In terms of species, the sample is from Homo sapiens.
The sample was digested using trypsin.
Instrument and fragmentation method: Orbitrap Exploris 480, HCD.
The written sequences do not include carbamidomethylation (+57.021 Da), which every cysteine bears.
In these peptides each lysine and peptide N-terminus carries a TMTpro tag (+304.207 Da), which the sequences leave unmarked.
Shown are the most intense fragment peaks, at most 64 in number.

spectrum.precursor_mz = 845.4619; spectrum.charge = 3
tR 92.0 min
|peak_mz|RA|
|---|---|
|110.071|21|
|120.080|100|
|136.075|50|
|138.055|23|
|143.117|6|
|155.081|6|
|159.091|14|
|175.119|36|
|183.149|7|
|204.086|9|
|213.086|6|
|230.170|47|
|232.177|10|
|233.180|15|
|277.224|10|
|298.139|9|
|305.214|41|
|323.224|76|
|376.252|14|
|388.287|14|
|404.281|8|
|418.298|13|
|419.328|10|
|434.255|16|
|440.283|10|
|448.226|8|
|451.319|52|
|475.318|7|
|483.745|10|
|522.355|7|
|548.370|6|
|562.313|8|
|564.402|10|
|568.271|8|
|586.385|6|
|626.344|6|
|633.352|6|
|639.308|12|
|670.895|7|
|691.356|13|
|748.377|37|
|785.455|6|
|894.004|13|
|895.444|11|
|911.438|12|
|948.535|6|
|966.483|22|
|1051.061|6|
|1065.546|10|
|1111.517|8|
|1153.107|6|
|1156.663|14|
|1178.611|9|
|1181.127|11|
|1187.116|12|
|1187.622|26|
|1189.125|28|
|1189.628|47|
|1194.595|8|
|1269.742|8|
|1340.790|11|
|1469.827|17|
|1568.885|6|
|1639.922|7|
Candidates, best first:
1) EQADFAIEALAKATYER (65%)
2) EQADFALEALAKATYER (35%)
These differ only by I and L, which have the same mass.
Measured neutral mass: 2533.364 Da
Interpreted peaks for the leading candidate:
175.119  y1
568.271  y4
639.308  y5
1568.885  y11
1639.922  y12
894.004  y13++
1051.061  y16++
434.255  b1
562.313  b2
633.352  b3
748.377  b4
895.444  b5
966.483  b6
948.535  b12++
120.080  immonium F
136.075  immonium Y
305.214  whole tag